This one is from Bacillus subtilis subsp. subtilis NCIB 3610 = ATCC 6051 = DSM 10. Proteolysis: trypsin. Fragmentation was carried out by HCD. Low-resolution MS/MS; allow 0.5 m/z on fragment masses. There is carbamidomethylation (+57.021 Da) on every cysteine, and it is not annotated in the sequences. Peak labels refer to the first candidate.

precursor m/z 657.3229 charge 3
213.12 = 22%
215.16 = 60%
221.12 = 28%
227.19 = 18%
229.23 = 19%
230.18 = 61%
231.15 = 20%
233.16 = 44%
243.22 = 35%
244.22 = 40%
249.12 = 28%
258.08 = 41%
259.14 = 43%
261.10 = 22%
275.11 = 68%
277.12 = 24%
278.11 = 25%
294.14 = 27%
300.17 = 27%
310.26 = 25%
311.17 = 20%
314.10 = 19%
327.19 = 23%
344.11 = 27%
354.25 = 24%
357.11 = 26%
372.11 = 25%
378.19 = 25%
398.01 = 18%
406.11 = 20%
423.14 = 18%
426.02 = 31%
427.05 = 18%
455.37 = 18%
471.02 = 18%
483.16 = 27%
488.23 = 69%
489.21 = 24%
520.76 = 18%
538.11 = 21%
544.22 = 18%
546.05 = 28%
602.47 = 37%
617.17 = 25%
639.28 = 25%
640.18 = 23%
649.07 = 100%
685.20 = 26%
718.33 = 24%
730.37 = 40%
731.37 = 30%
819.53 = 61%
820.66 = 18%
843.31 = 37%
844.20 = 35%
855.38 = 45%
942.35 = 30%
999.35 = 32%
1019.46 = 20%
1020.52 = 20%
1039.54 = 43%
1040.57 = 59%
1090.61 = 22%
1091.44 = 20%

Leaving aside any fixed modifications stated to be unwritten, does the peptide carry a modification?
No, there is none to report.

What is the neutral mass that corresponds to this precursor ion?
By the relation M = (m/z − 1.00728) × 3, M is 1968.947 Da.

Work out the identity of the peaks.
{"y(4)": 488.23, "y(5) +E": 617.17, "y(6) +T": 718.33, "y(7) +T": 819.53, "y(9) +SI": 1019.46, "y(10) +A": 1090.61, "y(10) 2+": 546.05, "y(11) 2+ +I": 602.47, "y(15) 2+": 855.38, "b(2) +EM": 261.10, "b(3)-H2O": 344.11, "a(2)": 233.16, "y(4) isotope": 489.21, "y(7) isotope": 820.66, "y(10) isotope": 1091.44}

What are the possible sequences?
#1 EMTFEEIASITTENAKR, 0.99

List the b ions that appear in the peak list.
b2.

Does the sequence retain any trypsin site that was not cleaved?
The chain stayed uncut after K16, which makes 1.

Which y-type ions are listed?
y4, y5, y6, y7, y9, y10, y11 and y15.

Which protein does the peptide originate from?
Uncharacterized metal-dependent hydrolase YabD (yabD, P37545), residues 234 to 250.